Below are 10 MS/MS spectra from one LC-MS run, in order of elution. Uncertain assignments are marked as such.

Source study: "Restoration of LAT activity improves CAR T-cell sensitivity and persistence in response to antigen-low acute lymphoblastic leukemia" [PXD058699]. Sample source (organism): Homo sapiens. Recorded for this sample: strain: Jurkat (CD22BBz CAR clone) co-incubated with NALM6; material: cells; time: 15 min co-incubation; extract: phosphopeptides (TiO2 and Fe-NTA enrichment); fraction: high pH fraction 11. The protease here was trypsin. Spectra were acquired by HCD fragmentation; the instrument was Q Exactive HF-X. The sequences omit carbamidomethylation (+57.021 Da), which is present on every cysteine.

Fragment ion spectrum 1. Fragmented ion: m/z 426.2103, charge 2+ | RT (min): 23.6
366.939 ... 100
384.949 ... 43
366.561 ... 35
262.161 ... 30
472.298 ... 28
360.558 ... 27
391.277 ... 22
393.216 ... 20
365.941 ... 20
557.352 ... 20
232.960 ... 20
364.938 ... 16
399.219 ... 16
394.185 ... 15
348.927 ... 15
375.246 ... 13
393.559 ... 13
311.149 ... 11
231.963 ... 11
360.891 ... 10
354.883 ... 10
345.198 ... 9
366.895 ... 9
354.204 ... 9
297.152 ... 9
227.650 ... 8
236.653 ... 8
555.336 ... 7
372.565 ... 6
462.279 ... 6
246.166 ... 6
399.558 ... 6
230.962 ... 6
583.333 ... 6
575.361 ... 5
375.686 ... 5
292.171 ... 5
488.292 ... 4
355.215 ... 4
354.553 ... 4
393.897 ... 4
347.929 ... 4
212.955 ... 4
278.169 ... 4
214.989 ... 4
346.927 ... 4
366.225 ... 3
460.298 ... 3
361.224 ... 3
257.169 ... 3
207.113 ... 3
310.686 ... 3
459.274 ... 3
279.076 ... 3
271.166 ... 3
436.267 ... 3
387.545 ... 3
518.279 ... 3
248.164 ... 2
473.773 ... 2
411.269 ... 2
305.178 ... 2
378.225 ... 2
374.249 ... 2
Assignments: none
Best match: unassigned
Precursor neutral mass: 850.406 Da

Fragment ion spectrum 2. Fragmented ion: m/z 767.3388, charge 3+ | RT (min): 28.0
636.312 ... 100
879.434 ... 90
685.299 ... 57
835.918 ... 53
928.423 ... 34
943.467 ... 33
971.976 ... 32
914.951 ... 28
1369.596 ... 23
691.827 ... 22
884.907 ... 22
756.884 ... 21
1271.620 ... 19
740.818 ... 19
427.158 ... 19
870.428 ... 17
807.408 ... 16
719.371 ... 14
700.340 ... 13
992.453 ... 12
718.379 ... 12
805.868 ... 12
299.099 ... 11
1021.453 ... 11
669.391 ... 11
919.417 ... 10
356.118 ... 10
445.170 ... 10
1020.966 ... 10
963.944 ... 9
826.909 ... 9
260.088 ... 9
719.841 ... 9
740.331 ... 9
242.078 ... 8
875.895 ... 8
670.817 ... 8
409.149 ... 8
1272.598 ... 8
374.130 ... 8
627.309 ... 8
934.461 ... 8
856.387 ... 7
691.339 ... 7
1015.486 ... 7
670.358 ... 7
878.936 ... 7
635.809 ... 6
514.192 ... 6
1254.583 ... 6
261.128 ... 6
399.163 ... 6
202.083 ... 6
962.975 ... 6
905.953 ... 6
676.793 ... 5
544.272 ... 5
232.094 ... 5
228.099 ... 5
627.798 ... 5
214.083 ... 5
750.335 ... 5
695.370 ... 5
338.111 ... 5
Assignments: y13 1369.60 | y13²⁺ 685.30 | y15²⁺ +LQ 805.87 | y16²⁺ +T 856.39 | y17²⁺ +G 884.91 | y18²⁺ +S 928.42 | y19²⁺ +A 963.94 | y20²⁺ +G 992.45 | y21²⁺ +G 1020.97 | b3 +DGS 260.09 | b5 +GG 374.13 | b6 +A 445.17 | y9-H2O 943.47 | y11-H3PO4²⁺ 544.27 | y13-H3PO4 1271.62 | y13-H3PO4²⁺ 636.31 | y13-NH3²⁺ 676.79 | y14-H3PO4²⁺ 700.34 | y14-H2O²⁺ 740.33 | y14-NH3²⁺ 740.82 | y15-H3PO4²⁺ 756.88 | y16-H3PO4²⁺ 807.41 | y17-H3PO4²⁺ 835.92 | y17-H2O²⁺ 875.90 | y18-H3PO4²⁺ 879.43 | y18-H2O²⁺ 919.42 | y19-H3PO4²⁺ 914.95 | y21-H3PO4²⁺ 971.98 | y22-H3PO4²⁺ 1015.49 | b3-H2O 242.08 | b4-H2O 299.10 | b5-H2O 356.12 | b6-H2O 427.16 | b7-H2O 514.19 | a3 232.09 | SN internal 202.08
Best match: DGSGGASGTLQPSS(+79.97)GGGSSNSR(+6.02)ER(+6.02)
Confidence in the match: 60%
Other possibilities: DGSGGASGTLQPS(+79.97)SGGGSSNSR(+6.02)ER(+6.02) - 10%; DGSGGASGTLQPSSGGGSSNS(+79.97)R(+6.02)ER(+6.02) - 5%; DGSGGASGTLQPSSGGGSS(+79.97)NSR(+6.02)ER(+6.02) - 5%; another sequence or form - 20%
Localization is not certain.
Species: Homo sapiens | Precursor neutral mass: 2298.995 Da

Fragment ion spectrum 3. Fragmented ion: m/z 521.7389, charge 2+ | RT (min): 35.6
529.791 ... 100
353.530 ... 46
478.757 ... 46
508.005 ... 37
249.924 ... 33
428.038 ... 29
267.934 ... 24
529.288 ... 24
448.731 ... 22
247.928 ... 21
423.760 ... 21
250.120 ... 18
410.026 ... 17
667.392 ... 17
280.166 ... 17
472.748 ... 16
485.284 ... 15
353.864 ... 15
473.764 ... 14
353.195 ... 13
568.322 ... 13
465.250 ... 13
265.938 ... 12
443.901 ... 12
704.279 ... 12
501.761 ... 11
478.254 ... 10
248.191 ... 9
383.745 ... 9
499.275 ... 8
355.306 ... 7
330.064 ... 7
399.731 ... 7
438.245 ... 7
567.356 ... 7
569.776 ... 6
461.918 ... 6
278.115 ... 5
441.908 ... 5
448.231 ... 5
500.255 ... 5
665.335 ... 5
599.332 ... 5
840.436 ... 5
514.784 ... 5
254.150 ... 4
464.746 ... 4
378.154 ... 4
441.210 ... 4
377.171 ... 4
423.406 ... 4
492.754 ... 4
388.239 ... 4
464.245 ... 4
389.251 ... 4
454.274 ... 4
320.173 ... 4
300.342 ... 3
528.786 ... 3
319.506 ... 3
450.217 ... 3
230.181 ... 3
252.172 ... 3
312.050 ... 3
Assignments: y2 +PK(+4.03) 248.19 | y5 +IHS(+79.97) 665.34 | y7²⁺ +PI 438.25 | y2-H2O 230.18 | y4-H3PO4 454.27 | y5-H3PO4 567.36 | y7-H3PO4²⁺ 389.25 | b3-H3PO4 280.17 | prec-H3PO4²⁺ 472.75
Best match: S(+79.97)PIIHS(+79.97)PK(+4.03)
Confidence in the match: 75%
Other possibilities: another sequence or form - 25%
Precursor neutral mass: 1041.463 Da

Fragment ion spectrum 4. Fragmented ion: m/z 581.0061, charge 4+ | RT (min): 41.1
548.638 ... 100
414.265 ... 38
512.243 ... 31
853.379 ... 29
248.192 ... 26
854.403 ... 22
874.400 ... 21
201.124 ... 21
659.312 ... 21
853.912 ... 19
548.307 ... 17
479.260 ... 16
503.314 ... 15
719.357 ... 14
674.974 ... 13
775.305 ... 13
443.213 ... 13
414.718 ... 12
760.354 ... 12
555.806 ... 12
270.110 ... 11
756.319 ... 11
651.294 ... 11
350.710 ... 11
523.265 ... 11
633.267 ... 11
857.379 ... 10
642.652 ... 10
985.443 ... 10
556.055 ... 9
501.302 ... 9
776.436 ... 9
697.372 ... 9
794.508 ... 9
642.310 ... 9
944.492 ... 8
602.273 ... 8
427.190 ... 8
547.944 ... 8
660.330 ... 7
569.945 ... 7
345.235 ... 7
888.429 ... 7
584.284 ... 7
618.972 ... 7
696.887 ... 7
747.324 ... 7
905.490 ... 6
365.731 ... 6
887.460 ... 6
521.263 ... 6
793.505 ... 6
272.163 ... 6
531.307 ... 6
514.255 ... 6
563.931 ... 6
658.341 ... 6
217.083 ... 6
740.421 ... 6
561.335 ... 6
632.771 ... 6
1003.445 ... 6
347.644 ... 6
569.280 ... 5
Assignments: y4 479.26 | y6 +EK(+4.03) 740.42 | y8²⁺ +EK(+4.03) 501.30 | b2 +SL 201.12 | b3 +A 272.16 | y12-H3PO4²⁺ 697.37
Best match: SLAFDS(+79.97)EHS(+79.97)ADEK(+4.03)EK(+4.03)PCAK(+4.03)
Confidence in the match: 45%
Other possibilities: another sequence or form - 55%
Precursor neutral mass: 2319.995 Da

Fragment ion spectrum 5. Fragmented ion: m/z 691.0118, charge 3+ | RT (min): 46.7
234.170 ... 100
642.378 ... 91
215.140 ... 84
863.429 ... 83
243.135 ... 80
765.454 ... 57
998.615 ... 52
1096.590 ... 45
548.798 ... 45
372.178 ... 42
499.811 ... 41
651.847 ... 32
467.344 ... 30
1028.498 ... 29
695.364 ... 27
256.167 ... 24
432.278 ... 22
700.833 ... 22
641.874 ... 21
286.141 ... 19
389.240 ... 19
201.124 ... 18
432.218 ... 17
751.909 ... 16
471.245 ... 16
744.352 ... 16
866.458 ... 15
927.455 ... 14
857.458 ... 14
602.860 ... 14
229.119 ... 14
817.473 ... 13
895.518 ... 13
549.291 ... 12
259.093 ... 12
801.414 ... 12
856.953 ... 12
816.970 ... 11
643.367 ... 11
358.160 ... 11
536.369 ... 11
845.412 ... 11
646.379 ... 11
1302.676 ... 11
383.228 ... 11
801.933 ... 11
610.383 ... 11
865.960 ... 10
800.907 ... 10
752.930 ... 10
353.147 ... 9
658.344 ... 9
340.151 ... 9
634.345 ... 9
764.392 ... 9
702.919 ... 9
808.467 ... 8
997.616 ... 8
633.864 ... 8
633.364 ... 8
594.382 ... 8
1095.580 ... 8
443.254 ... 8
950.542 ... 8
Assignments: y4 467.34 | y5 +S(+79.97) 634.35 | y8 +PSK(+4.03) 950.54 | y12²⁺ 700.83 | y13²⁺ +S 744.35 | b2 +IE 243.14 | b3 +E 372.18 | b4 +V 471.25 | y5-H3PO4 536.37 | y12-H3PO4 1302.68 | y12-H3PO4²⁺ 651.85 | y13-H3PO4²⁺ 695.36 | y14-H3PO4²⁺ 751.91 | y16-H3PO4²⁺ 865.96 | a2 215.14 | a4 443.25 | prec-H3PO4³⁺ 658.34 | EEV-H2O internal 340.15 | EEV internal 358.16 | y16-H3PO4²⁺ isotope 866.46
Best match: IEEVLSPEGS(+79.97)PSK(+4.03)S(+79.97)PSK(+4.03)K(+4.03)
Confidence in the match: 80%
Other possibilities: IEEVLSPEGSPS(+79.97)K(+4.03)S(+79.97)PSK(+4.03)K(+4.03) - 10%
Localization is not certain.
Species: Homo sapiens | Precursor neutral mass: 2070.014 Da

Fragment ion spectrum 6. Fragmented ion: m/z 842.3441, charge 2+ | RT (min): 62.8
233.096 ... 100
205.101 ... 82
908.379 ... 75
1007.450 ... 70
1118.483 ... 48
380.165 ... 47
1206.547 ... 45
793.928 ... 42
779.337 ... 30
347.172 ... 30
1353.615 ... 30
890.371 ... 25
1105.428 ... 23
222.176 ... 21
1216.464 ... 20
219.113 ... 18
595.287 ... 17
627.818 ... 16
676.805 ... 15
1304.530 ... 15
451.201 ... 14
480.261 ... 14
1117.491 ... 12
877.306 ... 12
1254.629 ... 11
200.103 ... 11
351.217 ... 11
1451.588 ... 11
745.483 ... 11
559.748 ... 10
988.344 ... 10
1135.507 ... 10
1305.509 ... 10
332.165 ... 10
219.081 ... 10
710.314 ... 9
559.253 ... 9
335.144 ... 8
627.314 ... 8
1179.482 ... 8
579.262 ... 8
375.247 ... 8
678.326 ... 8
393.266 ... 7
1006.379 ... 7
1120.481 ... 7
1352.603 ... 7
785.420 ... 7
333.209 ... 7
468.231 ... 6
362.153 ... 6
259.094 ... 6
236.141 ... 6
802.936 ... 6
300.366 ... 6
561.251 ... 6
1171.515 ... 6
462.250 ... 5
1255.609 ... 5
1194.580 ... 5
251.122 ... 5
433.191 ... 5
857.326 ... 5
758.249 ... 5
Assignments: y2 +AK(+4.03) 222.18 | y3 +E 351.22 | y4 +E 480.26 | y5 +D 595.29 | y6 +D 710.31 | y7 +S(+79.97) 877.31 | y9 +VE 1105.43 | y11 +AQ 1304.53 | y12 +F 1451.59 | b2 +TM 233.10 | b3 +F 380.17 | b4 +A 451.20 | b5 +Q 579.26 | b6 +V 678.33 | y3-H2O 333.21 | y4-H2O 462.25 | y7-H3PO4 779.34 | y8-H3PO4 908.38 | y8-H2O 988.34 | y9-H3PO4 1007.45 | y10-H3PO4 1135.51 | y10-NH3 1216.46 | y11-H3PO4 1206.55 | y12-H3PO4 1353.62 | b3-H2O 362.15 | b4-H2O 433.19 | b5-H2O 561.25 | a2 205.10 | AQ internal 200.10 | FA internal 219.11 | EE internal 259.09 | FAQ internal 347.17
Best match: TMFAQVES(+79.97)DDEEAK(+4.03)
Confidence in the match: 99%
Mass error: +3.1 ppm | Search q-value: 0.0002 | Species: Homo sapiens | Precursor neutral mass: 1682.674 Da

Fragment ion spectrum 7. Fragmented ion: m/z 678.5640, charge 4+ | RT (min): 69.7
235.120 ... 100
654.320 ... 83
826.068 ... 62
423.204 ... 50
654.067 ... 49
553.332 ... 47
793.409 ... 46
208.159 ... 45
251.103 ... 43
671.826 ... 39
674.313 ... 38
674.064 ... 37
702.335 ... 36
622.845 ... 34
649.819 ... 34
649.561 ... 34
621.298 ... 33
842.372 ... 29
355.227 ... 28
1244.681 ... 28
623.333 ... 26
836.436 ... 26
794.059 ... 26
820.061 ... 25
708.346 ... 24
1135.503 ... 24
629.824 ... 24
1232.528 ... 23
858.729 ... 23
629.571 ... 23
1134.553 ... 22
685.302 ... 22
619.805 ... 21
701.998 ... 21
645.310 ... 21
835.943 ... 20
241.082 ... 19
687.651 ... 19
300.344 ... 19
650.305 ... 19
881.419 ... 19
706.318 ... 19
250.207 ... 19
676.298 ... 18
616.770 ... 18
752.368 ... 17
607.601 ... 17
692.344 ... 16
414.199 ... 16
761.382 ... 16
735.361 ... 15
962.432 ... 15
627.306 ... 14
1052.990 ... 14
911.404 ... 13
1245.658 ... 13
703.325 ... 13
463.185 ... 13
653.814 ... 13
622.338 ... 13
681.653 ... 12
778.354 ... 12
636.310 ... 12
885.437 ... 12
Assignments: y2 +GK(+4.03) 208.16 | y3 +F 355.23 | y5 +PT 553.33 | y11²⁺ 671.83 | y21³⁺ 858.73 | b2 +HP 235.12 | b11²⁺ 685.30 | y11-H3PO4 1244.68 | y11-H3PO4²⁺ 622.85 | y15-H3PO4²⁺ 835.94 | b7-H3PO4²⁺ 423.20 | b7-H2O²⁺ 463.19 | b11-H3PO4²⁺ 636.31 | b11-H2O²⁺ 676.30 | prec-H3PO4⁴⁺ 654.07 | prec-H2O⁴⁺ 674.06 | prec-NH3⁴⁺ 674.31 | prec-H3PO4⁴⁺ isotope 654.32
Best match: HPSYR(+6.02)S(+79.97)EPSLEPESFR(+6.02)S(+79.97)PTFGK(+4.03)
Confidence in the match: 35%
Other possibilities: HPS(+79.97)YR(+6.02)SEPSLEPESFR(+6.02)S(+79.97)PTFGK(+4.03) - 30%; HPSYR(+6.02)S(+79.97)EPSLEPES(+79.97)FR(+6.02)SPTFGK(+4.03) - 10%; HPS(+79.97)YR(+6.02)SEPSLEPES(+79.97)FR(+6.02)SPTFGK(+4.03) - 10%
Localization is not certain.
Species: Homo sapiens | Precursor neutral mass: 2710.227 Da

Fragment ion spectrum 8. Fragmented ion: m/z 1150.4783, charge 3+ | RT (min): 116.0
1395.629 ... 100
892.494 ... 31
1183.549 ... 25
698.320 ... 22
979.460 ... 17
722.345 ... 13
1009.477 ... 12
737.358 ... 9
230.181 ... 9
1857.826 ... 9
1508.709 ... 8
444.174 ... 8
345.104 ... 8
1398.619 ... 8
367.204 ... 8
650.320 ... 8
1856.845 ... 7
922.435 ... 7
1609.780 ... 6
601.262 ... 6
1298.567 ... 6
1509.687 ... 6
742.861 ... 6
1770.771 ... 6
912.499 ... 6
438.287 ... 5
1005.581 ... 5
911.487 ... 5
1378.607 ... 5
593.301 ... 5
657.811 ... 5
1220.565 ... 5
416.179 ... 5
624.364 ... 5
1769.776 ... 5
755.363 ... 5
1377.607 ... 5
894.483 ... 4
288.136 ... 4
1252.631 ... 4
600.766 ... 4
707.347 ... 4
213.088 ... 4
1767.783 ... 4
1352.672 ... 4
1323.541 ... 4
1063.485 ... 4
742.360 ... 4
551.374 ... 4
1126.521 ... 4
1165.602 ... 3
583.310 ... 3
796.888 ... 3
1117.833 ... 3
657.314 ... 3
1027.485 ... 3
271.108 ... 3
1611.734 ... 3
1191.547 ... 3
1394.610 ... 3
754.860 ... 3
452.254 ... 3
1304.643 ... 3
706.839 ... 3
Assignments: y4 438.29 | y5 +L 551.37 | y8 +PED 892.49 | y9 +L 1005.58 | y10 +C 1165.60 | y10²⁺ 583.31 | y11 +S 1252.63 | b3 +DDN 345.10 | b4 +V 444.17 | b12 1323.54 | y16-H3PO4 1767.78 | a4 416.18
Best match: DDNVFSDSSEQVNFDS(+79.97)EDSSCLPEDLSLSK(+4.03)
Confidence in the match: 40%
Other possibilities: DDNVFSDSSEQVNFDSEDS(+79.97)SCLPEDLSLSK(+4.03) - 35%; another sequence or form - 25%
Localization is not certain.
Precursor neutral mass: 3448.413 Da

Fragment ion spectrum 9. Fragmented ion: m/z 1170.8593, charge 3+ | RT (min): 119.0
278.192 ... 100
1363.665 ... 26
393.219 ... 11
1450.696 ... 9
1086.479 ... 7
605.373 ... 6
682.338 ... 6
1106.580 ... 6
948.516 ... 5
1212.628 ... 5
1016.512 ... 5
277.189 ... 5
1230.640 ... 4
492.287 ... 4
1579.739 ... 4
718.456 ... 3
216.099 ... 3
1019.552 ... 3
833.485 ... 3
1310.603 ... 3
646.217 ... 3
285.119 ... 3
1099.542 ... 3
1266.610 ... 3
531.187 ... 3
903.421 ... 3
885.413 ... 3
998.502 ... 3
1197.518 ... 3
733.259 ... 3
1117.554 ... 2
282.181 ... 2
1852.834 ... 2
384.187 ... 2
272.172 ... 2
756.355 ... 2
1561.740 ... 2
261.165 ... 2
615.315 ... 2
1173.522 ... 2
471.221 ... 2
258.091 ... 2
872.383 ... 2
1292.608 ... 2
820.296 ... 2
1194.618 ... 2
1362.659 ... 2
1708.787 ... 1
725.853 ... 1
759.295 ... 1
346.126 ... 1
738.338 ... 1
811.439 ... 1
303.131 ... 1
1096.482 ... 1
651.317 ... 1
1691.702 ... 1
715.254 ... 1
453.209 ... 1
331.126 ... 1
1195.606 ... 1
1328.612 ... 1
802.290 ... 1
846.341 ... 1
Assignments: y2 +PR(+6.02) 278.19 | y3 +D 393.22 | y4 +V 492.29 | y5 +L 605.37 | y6 +L 718.46 | y7 +D 833.49 | y8 +D 948.52 | y9 +A 1019.55 | y10 +S 1106.58 | y11 +C 1266.61 | y12 +P 1363.67 | y12²⁺ 682.34 | y13 +S 1450.70 | y13²⁺ 725.85 | y14 +E 1579.74 | y15 +E 1708.79 | y17 +GS 1852.83 | b2 +SQ 216.10 | b3 +S 303.13 | b12 1328.61 | y2-NH3 261.17 | y14-H2O 1561.74 | b3-H2O 285.12 | b4-H2O 384.19 | b5-H3PO4 471.22 | b8-H3PO4 756.36 | b9-H3PO4 903.42 | b10-H3PO4 1016.51 | b10-H2O 1096.48 | b11-H3PO4 1117.55 | b11-H2O 1197.52 | b12-H3PO4 1230.64 | b12-H2O 1310.60 | PC internal 258.09 | SNE internal 331.13 | SEE internal 346.13 | PCSAD internal 531.19 | PCSADD internal 646.22
Best match: SQSVS(+79.97)PTSFLTISNEGSEESPCSADDLLVDPR(+6.02)
Confidence in the match: 75%
Other possibilities: SQSVSPTS(+79.97)FLTISNEGSEESPCSADDLLVDPR(+6.02) - 15%; SQSVSPT(+79.97)SFLTISNEGSEESPCSADDLLVDPR(+6.02) - 5%
Localization is not certain.
Species: Homo sapiens | Precursor neutral mass: 3509.556 Da

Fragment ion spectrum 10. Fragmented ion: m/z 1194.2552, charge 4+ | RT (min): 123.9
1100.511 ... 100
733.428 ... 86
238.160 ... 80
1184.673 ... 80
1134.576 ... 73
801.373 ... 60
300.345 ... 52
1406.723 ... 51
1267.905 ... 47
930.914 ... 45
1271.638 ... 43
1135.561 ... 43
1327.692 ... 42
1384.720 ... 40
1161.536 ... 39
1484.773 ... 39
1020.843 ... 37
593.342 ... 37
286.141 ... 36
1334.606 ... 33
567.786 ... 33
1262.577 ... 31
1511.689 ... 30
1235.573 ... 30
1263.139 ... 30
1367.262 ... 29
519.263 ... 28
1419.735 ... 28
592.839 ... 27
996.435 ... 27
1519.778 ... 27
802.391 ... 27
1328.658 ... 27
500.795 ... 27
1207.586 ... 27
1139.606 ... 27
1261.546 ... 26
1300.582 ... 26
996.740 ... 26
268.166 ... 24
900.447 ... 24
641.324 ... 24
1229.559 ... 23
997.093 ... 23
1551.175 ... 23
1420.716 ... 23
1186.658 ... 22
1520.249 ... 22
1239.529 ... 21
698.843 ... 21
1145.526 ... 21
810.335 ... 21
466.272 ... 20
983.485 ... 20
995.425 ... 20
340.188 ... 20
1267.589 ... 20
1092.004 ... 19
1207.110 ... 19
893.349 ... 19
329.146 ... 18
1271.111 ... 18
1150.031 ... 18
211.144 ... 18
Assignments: y2 +GR(+6.02) 238.16 | y4 +LD 466.27 | y7 +GYD 801.37 | y8 +V 900.45 | y9²⁺ +H 519.26 | y10 +P 1134.58 | y10²⁺ 567.79 | y11²⁺ +F 641.32 | y12²⁺ +D 698.84 | y13 +D 1511.69 | y15²⁺ +WY 930.91 | y16²⁺ +E 995.43 | y18²⁺ +PL 1100.51 | y19²⁺ +V 1150.03 | y21²⁺ +GN 1235.57 | b3 +IGD 286.14 | b8 893.35 | y18-NH3²⁺ 1092.00 | PLE internal 340.19
Best match: IGDEYAEDS(+79.97)S(+79.97)DEEDIR(+6.02)NTVGNVPLEWYDDFPHVGYDLDGR(+6.02)
Confidence in the match: 45%
Other possibilities: IGDEYAEDSS(+79.97)DEEDIR(+6.02)NT(+79.97)VGNVPLEWYDDFPHVGYDLDGR(+6.02) - 20%; IGDEYAEDS(+79.97)SDEEDIR(+6.02)NT(+79.97)VGNVPLEWYDDFPHVGYDLDGR(+6.02) - 20%; another sequence or form - 15%
Localization is not certain.
Species: Homo sapiens | Precursor neutral mass: 4772.992 Da